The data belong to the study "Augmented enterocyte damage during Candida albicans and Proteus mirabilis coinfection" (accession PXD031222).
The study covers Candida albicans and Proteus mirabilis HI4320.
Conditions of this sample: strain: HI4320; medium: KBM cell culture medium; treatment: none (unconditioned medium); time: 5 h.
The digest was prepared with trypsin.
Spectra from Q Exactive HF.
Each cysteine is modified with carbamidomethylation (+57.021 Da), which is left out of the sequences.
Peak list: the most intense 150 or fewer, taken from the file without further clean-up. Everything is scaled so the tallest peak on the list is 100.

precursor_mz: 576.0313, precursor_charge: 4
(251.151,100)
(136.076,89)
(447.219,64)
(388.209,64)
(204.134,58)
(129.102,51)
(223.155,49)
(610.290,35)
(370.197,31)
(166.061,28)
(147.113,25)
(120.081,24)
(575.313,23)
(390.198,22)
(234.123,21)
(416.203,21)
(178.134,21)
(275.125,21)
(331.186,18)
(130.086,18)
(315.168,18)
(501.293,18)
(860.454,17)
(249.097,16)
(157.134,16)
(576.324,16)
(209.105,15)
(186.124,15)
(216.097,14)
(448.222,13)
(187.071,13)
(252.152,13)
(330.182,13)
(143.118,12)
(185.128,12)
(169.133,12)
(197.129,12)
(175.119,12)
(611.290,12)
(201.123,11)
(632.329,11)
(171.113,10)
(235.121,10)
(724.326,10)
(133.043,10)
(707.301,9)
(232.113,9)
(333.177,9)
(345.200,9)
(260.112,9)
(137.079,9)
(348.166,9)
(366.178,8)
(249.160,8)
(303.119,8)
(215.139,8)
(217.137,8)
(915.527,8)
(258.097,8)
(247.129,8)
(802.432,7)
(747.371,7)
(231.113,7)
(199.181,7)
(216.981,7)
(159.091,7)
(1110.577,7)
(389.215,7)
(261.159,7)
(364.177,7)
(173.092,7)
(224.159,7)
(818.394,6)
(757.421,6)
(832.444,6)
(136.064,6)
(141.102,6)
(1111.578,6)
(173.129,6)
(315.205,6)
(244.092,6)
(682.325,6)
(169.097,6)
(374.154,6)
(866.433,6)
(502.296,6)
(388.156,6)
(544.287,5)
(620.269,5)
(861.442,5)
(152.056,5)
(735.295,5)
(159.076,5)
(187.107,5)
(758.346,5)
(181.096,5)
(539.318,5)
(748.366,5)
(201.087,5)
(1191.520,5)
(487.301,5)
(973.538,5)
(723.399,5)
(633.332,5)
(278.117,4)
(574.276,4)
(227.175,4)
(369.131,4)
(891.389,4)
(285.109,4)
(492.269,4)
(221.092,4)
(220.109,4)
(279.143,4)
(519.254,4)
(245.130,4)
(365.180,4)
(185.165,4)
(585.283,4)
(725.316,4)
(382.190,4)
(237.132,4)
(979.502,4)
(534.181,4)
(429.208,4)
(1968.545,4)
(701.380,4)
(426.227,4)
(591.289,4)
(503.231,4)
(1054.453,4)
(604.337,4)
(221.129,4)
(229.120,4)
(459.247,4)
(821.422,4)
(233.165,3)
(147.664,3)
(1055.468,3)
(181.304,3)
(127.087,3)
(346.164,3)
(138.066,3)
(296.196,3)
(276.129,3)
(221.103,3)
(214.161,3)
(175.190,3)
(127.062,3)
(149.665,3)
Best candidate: LHHIMLDIHHACVNYGGEGK, probability 0.99
Mods: only the fixed ones; Molecular formula: C100H153N31O28S2; Precursor error: +0.8 ppm; Share of listed intensity explained: 55%; Cleavages seen: 14 of 19; Protein: Glutamate dehydrogenase (gdhA, B4F018); Location: 401-420; Species: Proteus mirabilis; Neutral mass: 2300.096 Da
Fragment assignments:
129.102  y1-H2O
130.086  y1-NH3
133.043  Imm-C(cam)
136.076  Imm-Y
137.079  Imm-Y isotope
147.113  y1
159.076  internal GE-CO
186.124  y2-H2O
187.071  internal GE
187.107  y2-NH3
201.123  internal LD-CO
204.134  y2
209.105  internal HA
217.137  internal IM-CO
221.092  internal YG
223.155  a2
224.159  a2 isotope
229.120  internal LD
244.092  internal GGE
245.130  internal IM
247.129  internal HH-CO
251.151  b2
252.152  b2 isotope
275.125  internal HH
276.129  internal HH isotope
315.168  y3-H2O
333.177  y3
346.164  internal HHA
366.178  internal DIH
369.131  internal HAC
370.197  b3-H2O
382.190  internal HIM
388.209  b3
389.215  b3 isotope
390.198  y4
429.208  y5-H2O
447.219  y5
448.222  y5 isotope
459.247  internal IHHA
501.293  b4
502.296  b4 isotope
604.337  a5
610.290  y6
611.290  y6 isotope
632.329  b5
633.332  b5 isotope
707.301  y7-NH3
724.326  y7
973.538  b8
1054.453  y10
1191.520  y11